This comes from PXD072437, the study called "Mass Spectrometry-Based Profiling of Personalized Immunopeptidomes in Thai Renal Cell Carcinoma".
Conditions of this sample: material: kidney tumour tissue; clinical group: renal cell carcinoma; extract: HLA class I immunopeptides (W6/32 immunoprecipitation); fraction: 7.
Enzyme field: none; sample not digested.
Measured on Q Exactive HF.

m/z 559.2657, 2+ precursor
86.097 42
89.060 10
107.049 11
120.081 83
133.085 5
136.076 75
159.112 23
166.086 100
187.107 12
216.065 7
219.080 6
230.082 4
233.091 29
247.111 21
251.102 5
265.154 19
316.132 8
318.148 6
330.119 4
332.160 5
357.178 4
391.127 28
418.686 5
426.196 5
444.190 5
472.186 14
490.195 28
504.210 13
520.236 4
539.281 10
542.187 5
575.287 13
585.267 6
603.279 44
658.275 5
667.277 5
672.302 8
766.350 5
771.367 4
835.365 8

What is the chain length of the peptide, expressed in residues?
10 residues.

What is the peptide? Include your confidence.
{"VM[+15.9949]AGDIYSVF": "99%"}

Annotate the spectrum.
Imm-L/I (86.097), Imm-F (120.081), Imm-Y (136.076), internal SV-CO (159.112), y1 (166.086), internal SV (187.107), internal M[+15.9949]A (219.080), internal YS-H2O (233.091), b2 (247.111), internal YS (251.102), y2 (265.154), b3 (318.148), internal AGDI (357.178), internal M[+15.9949]AGD (391.127), b5-CH4SO (426.196), b5-H2O (472.186), b5 (490.195), b6-CH4SO (539.281), a6 (575.287), b6-H2O (585.267), b6 (603.279), b7 (766.350), b8-H2O (835.365)

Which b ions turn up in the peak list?
b2, b3, b5, b6 and b7.

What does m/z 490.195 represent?
The signal at m/z 490.195 corresponds to b5, namely the first 5 residues (VMAGD), charge 1+.

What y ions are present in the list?
y1 and y2.